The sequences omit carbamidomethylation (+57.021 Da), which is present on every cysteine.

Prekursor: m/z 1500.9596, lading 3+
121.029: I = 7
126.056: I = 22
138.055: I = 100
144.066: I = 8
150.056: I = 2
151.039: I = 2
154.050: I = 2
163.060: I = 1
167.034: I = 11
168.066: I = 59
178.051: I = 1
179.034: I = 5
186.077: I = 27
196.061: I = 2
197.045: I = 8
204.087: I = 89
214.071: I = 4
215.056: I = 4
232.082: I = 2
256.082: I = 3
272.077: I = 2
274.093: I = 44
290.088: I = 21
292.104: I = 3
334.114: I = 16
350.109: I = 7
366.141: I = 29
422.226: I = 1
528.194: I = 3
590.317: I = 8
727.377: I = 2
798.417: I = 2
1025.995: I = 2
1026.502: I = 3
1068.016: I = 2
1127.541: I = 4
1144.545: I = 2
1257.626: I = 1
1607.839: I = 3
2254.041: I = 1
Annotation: {"422.226": "y4", "590.317": "y6", "727.377": "y7", "798.417": "y8", "1144.545": "y11", "1257.626": "y12", "138.055": "ox HexNAc fragment", "144.066": "ox HexNAc fragment", "168.066": "ox HexNAc-2H2O", "186.077": "ox HexNAc-H2O", "204.087": "ox HexNAc", "274.093": "ox NeuAc-H2O", "292.104": "ox NeuAc", "366.141": "ox HexHexNAc", "528.194": "ox Hex2HexNAc", "1025.995": "Y0^2+", "1127.541": "Y1^2+", "1026.502": "Y0^2+ M+1"}
Potential peptides: {"SSLN[+2448.8784]QTYICSVAHPASSTK picked at isotope +1": 0.90}
Molecular formula: C180H291N33O97S | Bond coverage: 6 of 18 | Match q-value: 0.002 | Protein match: Immunoglobulin heavy constant mu (IGHM, H9GZQ9) | Location: 203-221 | Species: Equus caballus | Observed mass: 4499.857 Da (M+1 peak) | Residues whose order the peaks leave open: S1-Y7, C9-V11, P14-A15, S16-K19

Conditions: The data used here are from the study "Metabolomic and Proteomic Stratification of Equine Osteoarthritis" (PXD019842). Source species: Equus caballus. Sample conditions: material: synovial fluid; extract: native (no depletion). The digestion used trypsin. Spectra from Q Exactive.